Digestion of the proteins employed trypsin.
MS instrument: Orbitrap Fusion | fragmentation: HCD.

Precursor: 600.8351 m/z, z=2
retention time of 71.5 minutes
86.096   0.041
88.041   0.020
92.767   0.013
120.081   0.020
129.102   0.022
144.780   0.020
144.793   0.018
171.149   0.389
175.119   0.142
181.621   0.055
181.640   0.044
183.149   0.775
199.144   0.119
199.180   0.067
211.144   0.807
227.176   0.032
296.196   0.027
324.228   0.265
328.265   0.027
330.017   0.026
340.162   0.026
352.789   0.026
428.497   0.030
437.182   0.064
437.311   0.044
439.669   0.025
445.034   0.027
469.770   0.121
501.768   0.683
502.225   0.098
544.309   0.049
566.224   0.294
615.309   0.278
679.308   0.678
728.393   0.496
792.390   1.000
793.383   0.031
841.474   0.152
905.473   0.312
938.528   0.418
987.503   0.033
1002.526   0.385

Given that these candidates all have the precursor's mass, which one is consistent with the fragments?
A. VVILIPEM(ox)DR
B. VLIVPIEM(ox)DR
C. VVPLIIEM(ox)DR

C = VVPLIIEM(ox)DR. Totals of matched b and y ions: 6 for A, 5 for B and 11 for C.

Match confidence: firm
Annotated peaks:
* 175.119 = y1
* 437.182 = y3
* 566.224 = y4
* 679.308 = y5
* 340.162 = y5++
* 792.390 = y6
* 905.473 = y7
* 1002.526 = y8
* 501.768 = y8++
* 199.144 = b2
* 296.196 = b3
* 502.225 = y4-CH4SO
* 615.309 = y5-CH4SO
* 728.393 = y6-CH4SO
* 841.474 = y7-CH4SO
* 938.528 = y8-CH4SO
* 469.770 = y8-CH4SO++
* 171.149 = a2
* 183.149 = int PL-CO
* 199.180 = int LI-CO
* 211.144 = int PL
* 227.176 = int LI
* 324.228 = int PLI
* 437.311 = int PLII
* 86.096 = immonium L/I